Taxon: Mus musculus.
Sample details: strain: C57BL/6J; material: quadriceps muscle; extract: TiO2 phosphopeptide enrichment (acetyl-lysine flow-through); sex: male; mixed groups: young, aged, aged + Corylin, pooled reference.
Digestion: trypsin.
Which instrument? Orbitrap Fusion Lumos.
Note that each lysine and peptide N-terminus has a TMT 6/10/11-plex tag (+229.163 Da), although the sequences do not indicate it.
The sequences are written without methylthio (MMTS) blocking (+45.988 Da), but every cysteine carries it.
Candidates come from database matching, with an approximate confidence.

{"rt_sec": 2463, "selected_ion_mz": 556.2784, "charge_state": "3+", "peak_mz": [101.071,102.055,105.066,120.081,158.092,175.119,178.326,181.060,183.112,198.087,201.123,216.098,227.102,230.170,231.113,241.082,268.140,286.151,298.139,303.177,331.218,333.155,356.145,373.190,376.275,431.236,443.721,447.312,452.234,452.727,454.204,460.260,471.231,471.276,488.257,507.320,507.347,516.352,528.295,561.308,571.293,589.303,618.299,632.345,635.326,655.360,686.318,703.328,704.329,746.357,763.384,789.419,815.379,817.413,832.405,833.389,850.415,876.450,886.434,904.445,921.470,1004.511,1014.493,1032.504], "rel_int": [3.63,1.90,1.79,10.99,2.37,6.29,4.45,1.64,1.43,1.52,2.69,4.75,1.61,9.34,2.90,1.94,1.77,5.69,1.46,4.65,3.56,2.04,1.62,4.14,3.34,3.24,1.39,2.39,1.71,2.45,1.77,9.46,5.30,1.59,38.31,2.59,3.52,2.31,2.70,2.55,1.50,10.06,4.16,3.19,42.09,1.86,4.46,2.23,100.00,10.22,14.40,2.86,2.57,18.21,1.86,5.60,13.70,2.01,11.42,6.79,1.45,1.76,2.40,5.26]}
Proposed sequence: TEEDLSQFGQQR, probability 0.99
PTMs: only the fixed ones
Theoretical neutral mass: 1665.8161 Da
Precursor error: -1.6 ppm
Cleavages seen: 11 of 11
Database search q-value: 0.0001
Peaks accounted for: 101.07 [immonium Q], 102.06 [immonium E], 120.08 [immonium F], 158.09 [y1-NH3], 175.12 [y1], 183.11 [internal LS-H2O], 198.09 [internal SQ-H2O], 201.12 [internal LS], 216.10 [internal SQ], 230.17 [intact tag], 286.15 [y2-NH3], 303.18 [y2], 331.22 [b1], 333.16 [internal QFG], 431.24 [y3], 460.26 [b2], 471.23 [y4-NH3], 488.26 [y4], 561.31 [a3], 571.29 [b3-H2O], 589.30 [b3], 618.30 [y5-NH3], 635.33 [y5], 686.32 [b4-H2O], 704.33 [b4], 746.36 [y6-NH3], 763.38 [y6], 789.42 [a5], 817.41 [b5], 832.41 [y7-H2O], 833.39 [y7-NH3], 850.42 [y7], 876.45 [a6], 886.43 [b6-H2O], 904.45 [b6], 1004.51 [a7], 1014.49 [b7-H2O], 1032.50 [b7]